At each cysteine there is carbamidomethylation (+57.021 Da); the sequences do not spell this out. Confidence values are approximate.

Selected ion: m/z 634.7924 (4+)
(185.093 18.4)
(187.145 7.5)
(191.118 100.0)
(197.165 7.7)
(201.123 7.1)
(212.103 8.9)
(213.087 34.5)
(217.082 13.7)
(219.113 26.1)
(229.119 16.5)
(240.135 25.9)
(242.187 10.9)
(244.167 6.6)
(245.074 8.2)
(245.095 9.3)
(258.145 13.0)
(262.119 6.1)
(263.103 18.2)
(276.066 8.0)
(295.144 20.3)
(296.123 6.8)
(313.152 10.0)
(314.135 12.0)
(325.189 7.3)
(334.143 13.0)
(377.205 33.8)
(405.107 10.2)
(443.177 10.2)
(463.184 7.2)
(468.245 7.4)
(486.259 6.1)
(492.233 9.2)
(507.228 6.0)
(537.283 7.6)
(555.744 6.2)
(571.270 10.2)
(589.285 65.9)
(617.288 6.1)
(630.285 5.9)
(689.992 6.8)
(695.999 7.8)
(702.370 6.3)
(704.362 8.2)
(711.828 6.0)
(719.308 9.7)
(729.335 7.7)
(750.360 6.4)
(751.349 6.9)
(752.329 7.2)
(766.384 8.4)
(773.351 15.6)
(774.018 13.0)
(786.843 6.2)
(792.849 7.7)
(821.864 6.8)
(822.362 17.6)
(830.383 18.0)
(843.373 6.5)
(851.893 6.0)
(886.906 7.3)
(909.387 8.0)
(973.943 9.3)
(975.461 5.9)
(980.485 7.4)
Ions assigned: 377.205 = y3, 492.233 = y4, 589.285 = y5, 295.144 = y5²⁺, 702.370 = y6, 719.308 = y12²⁺, 792.849 = y13²⁺, 843.373 = y14²⁺, 773.351 = y19³⁺, 822.362 = y20³⁺, 219.113 = b2, 334.143 = b3, 463.184 = b4, 704.362 = b6, 258.145 = y2-H2O, 571.270 = y5-H2O, 909.387 = b15-NH3²⁺, 191.118 = a2, 630.285 = p-H2O⁴⁺, 185.093 = int(PD-CO), 213.087 = int(PD), 217.082 = int(DT), 242.187 = int(KL), 263.103 = int(FD), 296.123 = int(PDT-H2O), 314.135 = int(PDT), 443.177 = int(PDTE), 486.259 = int(DEKL)
Call: AFDEKLFTFHADICTLPDTEK + a calcium ion in place of two protons (+37.947 Da) (site open), high, 90%
Taxon: Bos taurus
Measured neutral mass: 2535.140 Da

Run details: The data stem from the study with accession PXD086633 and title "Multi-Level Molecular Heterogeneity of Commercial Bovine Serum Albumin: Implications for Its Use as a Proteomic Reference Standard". Species: Bos taurus. Sample conditions: material: commercial serum albumin preparation; commercial source: Amersham/GE Healthcare; extract: reduced, carbamidomethylated, trypsin digest. Proteins were subjected to digestion with trypsin. Recorded with HCD fragmentation (instrument: Q Exactive).